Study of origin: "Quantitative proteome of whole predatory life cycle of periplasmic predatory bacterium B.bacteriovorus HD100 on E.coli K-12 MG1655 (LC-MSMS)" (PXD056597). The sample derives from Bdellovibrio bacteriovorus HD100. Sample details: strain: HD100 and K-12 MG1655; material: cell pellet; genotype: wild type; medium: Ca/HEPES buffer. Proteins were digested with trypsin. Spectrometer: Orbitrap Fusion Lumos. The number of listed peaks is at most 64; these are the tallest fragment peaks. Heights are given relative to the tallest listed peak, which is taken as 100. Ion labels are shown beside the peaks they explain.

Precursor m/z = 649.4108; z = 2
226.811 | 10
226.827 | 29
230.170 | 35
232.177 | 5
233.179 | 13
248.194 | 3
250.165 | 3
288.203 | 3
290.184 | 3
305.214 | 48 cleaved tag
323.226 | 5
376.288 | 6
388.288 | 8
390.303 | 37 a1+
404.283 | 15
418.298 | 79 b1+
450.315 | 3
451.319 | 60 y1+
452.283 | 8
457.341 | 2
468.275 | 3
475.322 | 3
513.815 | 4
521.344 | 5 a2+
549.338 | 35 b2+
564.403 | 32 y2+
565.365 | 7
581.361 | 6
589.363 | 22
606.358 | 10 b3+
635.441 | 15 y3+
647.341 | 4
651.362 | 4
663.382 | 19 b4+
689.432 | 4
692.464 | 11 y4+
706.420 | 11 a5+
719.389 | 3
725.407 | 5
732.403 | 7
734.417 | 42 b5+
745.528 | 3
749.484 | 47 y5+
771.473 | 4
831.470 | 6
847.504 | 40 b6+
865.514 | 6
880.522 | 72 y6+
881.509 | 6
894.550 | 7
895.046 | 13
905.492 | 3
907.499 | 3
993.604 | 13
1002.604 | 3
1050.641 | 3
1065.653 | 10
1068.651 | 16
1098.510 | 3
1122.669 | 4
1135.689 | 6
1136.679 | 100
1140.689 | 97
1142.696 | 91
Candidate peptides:
* [TMTpro]-IMGGALK[TMTpro]	confident, 99%
Modifications: a TMTpro tag on the N-terminus and a TMTpro tag on K7 | Elemental formula: C46[13C]14H106N10[15N]4O14S | Calculated mass: 1296.8085 Da | Precursor error: -1.1 ppm | Explained intensity: 48% | Bond coverage: 6 of 6 | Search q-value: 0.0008 | Source protein: Potassium voltage-gated channel, shaker-related subfamily, beta member (Bd3502, Q6MHN8) | Position in protein: 68-74 | Neutral mass: 1296.807 Da